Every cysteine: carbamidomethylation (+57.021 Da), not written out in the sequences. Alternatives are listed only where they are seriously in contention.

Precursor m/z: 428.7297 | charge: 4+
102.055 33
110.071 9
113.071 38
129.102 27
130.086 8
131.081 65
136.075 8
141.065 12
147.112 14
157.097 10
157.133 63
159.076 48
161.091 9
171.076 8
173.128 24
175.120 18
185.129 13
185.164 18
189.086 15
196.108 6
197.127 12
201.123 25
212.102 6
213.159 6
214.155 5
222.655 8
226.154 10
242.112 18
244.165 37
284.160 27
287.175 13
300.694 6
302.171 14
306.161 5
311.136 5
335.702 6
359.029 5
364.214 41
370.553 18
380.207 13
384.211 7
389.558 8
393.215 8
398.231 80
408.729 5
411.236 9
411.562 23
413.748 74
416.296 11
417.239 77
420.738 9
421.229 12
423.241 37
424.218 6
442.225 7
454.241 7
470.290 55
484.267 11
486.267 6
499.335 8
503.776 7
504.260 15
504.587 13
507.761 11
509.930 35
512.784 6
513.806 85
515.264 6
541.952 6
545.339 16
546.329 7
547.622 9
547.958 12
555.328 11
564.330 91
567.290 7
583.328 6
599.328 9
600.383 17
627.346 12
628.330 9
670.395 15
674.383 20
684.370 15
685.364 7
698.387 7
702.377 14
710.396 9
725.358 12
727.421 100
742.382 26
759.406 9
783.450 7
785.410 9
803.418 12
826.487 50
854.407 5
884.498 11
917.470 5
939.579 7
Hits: {"ALVREEPNEEELRK": "probable, 90%"}
PTMs: none
Molecular formula: C72H122N22O26
Calculated mass: 1710.8901 Da
Precursor error: -0.2 ppm
Intensity explained: 16%
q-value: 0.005
Protein: DNA polymerase I (polA, A0AAQ0LTH3)
Species: Bacteroides intestinalis
Measured neutral mass: 1710.890 Da
Residues the ladder does not order: V3-E6, L12-R13
Peak identities: a2 = 157.133; y12^3 = 509.930; E immonium = 102.055; y1-H2O = 129.102; y5 = 674.383; y4 = 545.339; y1 = 147.112; b2 = 185.129; y13^3+i = 547.958; y6 = 803.418; y3 = 416.296; y8^2 = 507.761; y13^3 = 547.622; y6-H2O = 785.410; y1-NH3 = 130.086; y6-H2O^2 = 393.215; b6 = 698.387; y7 = 917.470
Likely interfering peptide: GTTSLVGGNRVPK [z=3] - b2 = 159.076; y2 = 244.165; y4 = 499.335; y6 = 670.395; y7 = 727.421; y8 = 826.487

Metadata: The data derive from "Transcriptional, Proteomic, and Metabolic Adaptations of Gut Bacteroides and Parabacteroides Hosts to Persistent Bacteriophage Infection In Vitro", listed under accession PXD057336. The study asks how gut Bacteroides and Parabacteroides hosts adapt to persistent phage infection (crAss-like and other phages), allowing phage and host to coexist. Four phage-host pairs were serially co-cultured with phage, or without phage as controls, for 5 days in FAB medium, with 4 biological replicates each. Cell pellets and culture supernatants were collected at mid-log phase on day 5 for proteomics. Proteolysis: trypsin. Spectra from Orbitrap Exploris 480, fragmentation method HCD.